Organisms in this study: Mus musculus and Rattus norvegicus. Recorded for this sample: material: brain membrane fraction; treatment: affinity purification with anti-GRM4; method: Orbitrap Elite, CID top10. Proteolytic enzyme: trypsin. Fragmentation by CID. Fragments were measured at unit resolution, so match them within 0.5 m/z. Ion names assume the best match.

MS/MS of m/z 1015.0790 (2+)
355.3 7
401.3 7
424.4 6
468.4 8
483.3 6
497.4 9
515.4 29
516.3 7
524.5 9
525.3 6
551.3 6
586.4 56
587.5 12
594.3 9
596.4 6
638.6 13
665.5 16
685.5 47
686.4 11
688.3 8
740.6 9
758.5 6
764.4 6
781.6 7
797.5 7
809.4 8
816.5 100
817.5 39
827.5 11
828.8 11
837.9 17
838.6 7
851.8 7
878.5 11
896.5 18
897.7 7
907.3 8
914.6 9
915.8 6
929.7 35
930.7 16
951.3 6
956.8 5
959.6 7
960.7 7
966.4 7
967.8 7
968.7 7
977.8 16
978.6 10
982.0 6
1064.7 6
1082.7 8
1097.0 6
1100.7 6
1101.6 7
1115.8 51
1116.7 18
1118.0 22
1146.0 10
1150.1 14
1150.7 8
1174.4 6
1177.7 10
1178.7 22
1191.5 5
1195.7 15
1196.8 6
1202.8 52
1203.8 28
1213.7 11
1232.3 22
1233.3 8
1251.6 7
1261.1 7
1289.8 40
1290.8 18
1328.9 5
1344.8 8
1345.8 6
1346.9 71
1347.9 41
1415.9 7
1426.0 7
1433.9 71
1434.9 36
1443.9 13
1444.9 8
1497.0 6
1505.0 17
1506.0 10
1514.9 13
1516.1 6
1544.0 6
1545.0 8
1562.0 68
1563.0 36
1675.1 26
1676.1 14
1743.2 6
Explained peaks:
m/z 355.3: b4
m/z 401.3: y3
m/z 468.4: b5
m/z 497.4: y4-18 or a6
m/z 515.4: y4
m/z 516.3: y4+i
m/z 586.4: y5
m/z 587.5: y5+i
m/z 596.4: b7
m/z 665.5: b8-18
m/z 685.5: y6
m/z 686.4: y6+i
m/z 740.6: b9
m/z 781.6: y16^2
m/z 816.5: y7
m/z 817.5: y7+i
m/z 827.5: b10
m/z 878.5: y18-18^2
m/z 896.5: b11-18
m/z 897.7: b11-18+i
m/z 907.3: y19-18^2
m/z 914.6: b11
m/z 915.8: b11+i
m/z 929.7: y8
m/z 930.7: y8+i
m/z 1082.7: b13-18
m/z 1100.7: b13
m/z 1115.8: y10
m/z 1116.7: y10+i
m/z 1195.7: b14-18
m/z 1196.8: b14-18+i
m/z 1202.8: y11
m/z 1203.8: y11+i
m/z 1213.7: b14
m/z 1289.8: y12
m/z 1290.8: y12+i
m/z 1328.9: y13-18
m/z 1344.8: b15
m/z 1345.8: b15+i
m/z 1346.9: y13
m/z 1347.9: y13+i
m/z 1426.0: b16-18
m/z 1433.9: y14
m/z 1434.9: y14+i
m/z 1443.9: b16
m/z 1444.9: b16+i
m/z 1497.0: b17-18
m/z 1505.0: y15
m/z 1506.0: y15+i
m/z 1514.9: b17
m/z 1516.1: b17+i
m/z 1544.0: y16-18
m/z 1545.0: y16-17
m/z 1562.0: y16
m/z 1563.0: y16+i
m/z 1675.1: y17
m/z 1676.1: y17+i
Candidates, best first:
1. VVGVIGASGSSVSIMVANILR	0.99
Modifications: none
Calculated mass: 2028.1401 Da
Share of listed intensity explained: 76%
Bonds covered: 14 of 20
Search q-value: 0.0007